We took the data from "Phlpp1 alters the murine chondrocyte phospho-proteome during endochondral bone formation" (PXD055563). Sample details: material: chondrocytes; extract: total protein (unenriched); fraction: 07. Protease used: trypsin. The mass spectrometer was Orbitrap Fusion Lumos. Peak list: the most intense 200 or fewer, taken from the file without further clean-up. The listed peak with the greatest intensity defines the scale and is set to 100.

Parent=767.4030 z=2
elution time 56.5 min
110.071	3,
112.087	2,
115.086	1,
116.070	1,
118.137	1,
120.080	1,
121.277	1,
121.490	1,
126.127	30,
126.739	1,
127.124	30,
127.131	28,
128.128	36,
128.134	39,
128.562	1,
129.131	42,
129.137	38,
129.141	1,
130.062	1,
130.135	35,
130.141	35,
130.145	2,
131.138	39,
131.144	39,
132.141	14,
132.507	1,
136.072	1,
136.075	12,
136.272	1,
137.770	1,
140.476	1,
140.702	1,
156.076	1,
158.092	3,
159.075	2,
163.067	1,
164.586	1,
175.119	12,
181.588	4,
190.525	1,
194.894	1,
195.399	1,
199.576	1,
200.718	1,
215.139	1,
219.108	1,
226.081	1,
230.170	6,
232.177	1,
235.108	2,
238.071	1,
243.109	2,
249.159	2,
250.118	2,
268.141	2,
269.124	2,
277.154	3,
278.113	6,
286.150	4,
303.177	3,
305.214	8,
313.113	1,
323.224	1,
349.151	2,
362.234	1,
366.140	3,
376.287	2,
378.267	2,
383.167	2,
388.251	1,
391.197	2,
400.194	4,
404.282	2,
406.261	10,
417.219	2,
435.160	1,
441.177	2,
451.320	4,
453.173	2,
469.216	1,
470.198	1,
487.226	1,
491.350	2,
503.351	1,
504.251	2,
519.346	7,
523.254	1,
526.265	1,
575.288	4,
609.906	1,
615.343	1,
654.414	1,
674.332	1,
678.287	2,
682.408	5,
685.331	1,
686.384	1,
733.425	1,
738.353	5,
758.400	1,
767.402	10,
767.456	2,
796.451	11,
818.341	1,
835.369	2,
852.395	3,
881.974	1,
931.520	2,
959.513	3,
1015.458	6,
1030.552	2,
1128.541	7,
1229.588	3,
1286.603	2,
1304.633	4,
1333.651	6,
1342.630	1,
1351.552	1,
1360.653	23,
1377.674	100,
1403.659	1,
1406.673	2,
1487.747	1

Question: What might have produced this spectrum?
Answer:
  [+304.2071]-TLYNYASNQR (high, 99%)

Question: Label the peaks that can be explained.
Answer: y1 at 175.119 | y2 at 303.177 | y3 at 417.219 | y4 at 504.251 | y5 at 575.288 | y6 at 738.353 | y7 at 852.395 | y8 at 1015.458 | y9 at 1128.541 | b1 at 406.261 | b2 at 519.346 | b3 at 682.408 | b4 at 796.451 | b5 at 959.513 | b6 at 1030.552 | y1-NH3 at 158.092 | y2-NH3 at 286.150 | y3-NH3 at 400.194 | y4-NH3 at 487.226 | y7-NH3 at 835.369 | a1 at 378.267 | a2 at 491.350 | a3 at 654.414 | a5 at 931.520 | p-H2O^2 at 758.400 | p^2 at 767.402 | internal NYA at 349.151 | internal LYN at 391.197 | internal YNY at 441.177 | imm(R-NH3) at 112.087 | imm(Y) at 136.075 | tag ion at 305.214 | tag reporter at 126.127 | tag reporter at 127.124 | tag reporter at 127.131 | tag reporter at 128.128 | tag reporter at 128.134 | tag reporter at 129.131 | tag reporter at 129.137 | tag reporter at 129.141 | tag reporter at 130.135 | tag reporter at 130.141 | tag reporter at 130.145 | tag reporter at 131.138 | tag reporter at 131.144 | tag reporter at 132.141

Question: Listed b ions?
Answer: b1, b2, b3, b4, b5 and b6.

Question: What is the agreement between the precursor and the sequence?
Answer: By calculation the m/z is 767.4027, which means an error of +0.4 ppm.